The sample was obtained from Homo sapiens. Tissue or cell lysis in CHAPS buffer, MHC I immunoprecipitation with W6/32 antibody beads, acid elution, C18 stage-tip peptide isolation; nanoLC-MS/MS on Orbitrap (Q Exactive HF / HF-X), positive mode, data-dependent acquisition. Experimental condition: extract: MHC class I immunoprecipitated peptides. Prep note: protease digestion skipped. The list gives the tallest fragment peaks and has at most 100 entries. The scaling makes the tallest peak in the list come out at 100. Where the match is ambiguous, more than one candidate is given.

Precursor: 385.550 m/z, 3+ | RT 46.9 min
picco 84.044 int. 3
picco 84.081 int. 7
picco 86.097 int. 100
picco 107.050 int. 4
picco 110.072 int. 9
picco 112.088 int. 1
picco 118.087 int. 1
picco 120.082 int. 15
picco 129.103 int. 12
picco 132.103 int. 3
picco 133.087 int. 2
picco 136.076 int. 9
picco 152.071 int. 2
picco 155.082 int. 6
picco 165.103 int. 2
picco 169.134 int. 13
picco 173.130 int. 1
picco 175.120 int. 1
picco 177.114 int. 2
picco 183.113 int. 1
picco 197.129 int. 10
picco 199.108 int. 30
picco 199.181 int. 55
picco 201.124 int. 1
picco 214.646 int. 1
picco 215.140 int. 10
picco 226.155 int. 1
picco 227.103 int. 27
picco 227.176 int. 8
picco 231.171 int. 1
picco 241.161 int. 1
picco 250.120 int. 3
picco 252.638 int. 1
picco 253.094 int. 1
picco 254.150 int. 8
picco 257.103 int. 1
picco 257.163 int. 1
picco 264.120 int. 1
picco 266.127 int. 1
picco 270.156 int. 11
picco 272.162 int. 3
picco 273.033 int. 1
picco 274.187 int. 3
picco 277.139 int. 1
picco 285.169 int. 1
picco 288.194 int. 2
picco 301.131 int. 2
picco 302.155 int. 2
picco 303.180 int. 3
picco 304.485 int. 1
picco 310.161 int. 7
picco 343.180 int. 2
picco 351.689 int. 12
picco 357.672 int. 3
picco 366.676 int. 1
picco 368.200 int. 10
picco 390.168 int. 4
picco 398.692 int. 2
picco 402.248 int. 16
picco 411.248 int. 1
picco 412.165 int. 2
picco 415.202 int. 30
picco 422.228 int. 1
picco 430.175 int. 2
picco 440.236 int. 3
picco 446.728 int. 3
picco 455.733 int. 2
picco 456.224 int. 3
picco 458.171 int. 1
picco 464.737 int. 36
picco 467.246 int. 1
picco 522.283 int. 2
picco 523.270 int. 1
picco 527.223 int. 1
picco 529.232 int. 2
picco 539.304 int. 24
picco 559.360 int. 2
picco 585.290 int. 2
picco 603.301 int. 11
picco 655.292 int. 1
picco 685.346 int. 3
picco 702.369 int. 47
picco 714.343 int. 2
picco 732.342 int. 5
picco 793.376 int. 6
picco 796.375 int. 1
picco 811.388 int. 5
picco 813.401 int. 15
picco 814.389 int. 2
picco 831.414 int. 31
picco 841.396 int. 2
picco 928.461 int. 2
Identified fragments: 118.087 (y1+); 274.187 (y2+); 402.248 (y3+); 539.304 (y4+); 270.156 (y4++); 702.369 (y5+); 351.689 (y5++); 831.414 (y6+); 928.461 (y7+); 464.737 (y7++); 310.161 (y7+++); 227.176 (b2+); 257.163 (y2-NH3+); 522.283 (y4-NH3+); 685.346 (y5-NH3+); 343.180 (y5-NH3++); 813.401 (y6-H2O+); 814.389 (y6-NH3+); 455.733 (y7-H2O++); 456.224 (y7-NH3++); 368.200 (b6-H2O++); 199.181 (a2+); 199.108 (int PE-CO); 227.103 (int PE); 266.127 (int HQ); 285.169 (int QR); 301.131 (int YH); 390.168 (int PEY); 412.165 (int EYH-H2O); 422.228 (int HQR); 430.175 (int EYH); 527.223 (int PEYH); 585.290 (int YHQR); 811.388 (int PEYHQR); 84.044 (immonium E-H2O); 86.097 (immonium L/I); 110.072 (immonium H); 112.088 (immonium R-NH3); 136.076 (immonium Y)
What it could be: {"LLPEYHQRV": "99%"}
Formula: C53H83N15O14
Backbone bonds with an ion: 7 of 8
Protein match: Superkiller complex protein 2 (SKIC2, Q15477)
Organism: Homo sapiens
Observed mass: 1153.628 Da